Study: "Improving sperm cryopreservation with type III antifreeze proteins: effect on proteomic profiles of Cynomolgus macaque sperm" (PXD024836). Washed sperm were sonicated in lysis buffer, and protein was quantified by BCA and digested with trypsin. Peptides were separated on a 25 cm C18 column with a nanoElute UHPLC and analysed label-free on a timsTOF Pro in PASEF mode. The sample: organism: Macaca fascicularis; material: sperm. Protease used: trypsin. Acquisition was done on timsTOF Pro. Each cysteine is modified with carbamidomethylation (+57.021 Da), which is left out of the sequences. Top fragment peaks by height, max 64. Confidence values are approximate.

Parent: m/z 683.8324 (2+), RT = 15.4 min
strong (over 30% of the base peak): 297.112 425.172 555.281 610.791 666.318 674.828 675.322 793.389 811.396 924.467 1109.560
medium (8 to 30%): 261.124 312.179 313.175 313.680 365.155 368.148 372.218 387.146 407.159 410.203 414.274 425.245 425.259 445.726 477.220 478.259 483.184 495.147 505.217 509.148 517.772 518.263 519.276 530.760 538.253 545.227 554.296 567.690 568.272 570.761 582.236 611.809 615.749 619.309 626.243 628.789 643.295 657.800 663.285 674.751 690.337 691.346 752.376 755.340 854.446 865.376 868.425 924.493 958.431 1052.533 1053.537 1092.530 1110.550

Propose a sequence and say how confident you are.
EQGQLQEELHR (99%)

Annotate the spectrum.
| m/z | ion |
|---|---|
| 811.396 | y6 |
| 675.322 | prec-NH3^2 |
| 666.318 | b6-H2O |
| 674.828 | prec-H2O^2 |
| 1109.560 | y9 |
| 425.172 | b4-H2O |
| 555.281 | y9^2 |
| 610.791 | y10-NH3^2 |
| 793.389 | y6-H2O |
| 297.112 | b3-H2O |
| 538.253 | b5-H2O |
| 554.296 | y4 |
| 924.493 | y7 |
| 425.259 | y3 |
| 387.146 | internal QEE |
| 619.309 | y10^2 |
| 1052.533 | y8 |
| 1092.530 | y9-NH3 |
| 312.179 | y2 |
| 518.263 | y8-NH3^2 |
| 517.772 | y8-H2O^2 |

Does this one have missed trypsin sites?
There are none.

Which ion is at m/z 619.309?
mz=619.309; ion=y10^2; description=the last 10 residues (QGQLQEELHR), charge 2+

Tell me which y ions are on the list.
y2, y3, y4, y6, y7, y8, y9 and y10.